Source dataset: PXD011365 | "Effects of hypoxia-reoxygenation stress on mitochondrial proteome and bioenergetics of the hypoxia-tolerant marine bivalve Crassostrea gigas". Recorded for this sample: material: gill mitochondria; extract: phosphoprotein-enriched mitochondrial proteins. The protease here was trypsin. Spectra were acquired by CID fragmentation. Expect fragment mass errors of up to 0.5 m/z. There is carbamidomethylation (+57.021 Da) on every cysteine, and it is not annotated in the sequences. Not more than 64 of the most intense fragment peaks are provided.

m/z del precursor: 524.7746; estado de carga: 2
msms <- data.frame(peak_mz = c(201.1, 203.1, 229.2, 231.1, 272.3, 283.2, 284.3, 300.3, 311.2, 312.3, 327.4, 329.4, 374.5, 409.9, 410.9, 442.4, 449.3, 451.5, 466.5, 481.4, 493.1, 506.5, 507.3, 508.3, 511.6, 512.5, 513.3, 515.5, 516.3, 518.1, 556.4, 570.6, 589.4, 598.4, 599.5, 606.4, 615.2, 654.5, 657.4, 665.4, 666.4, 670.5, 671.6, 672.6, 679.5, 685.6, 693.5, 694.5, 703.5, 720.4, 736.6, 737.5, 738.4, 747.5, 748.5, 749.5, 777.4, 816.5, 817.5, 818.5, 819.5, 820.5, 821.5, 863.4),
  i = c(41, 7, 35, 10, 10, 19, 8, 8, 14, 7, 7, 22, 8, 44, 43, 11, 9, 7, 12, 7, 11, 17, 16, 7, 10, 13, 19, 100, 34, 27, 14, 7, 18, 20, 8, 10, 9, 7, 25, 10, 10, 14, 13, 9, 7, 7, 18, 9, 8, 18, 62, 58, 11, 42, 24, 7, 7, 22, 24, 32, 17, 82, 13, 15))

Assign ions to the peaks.
y2 (272.3), y4 (442.4), y5 (556.4), y6 (657.4), y7 (820.5), b2 (229.2), b6 (720.4), b7 (777.4), y3-H2O (311.2), b6-NH3 (703.5), a2 (201.1), y3 or y6²⁺ (329.4), p-H2O²⁺ (515.5), y7+i (821.5)

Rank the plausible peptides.
DIYTNLGPR (99%)

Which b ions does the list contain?
b2, b6 and b7.

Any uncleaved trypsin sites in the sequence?
There are none.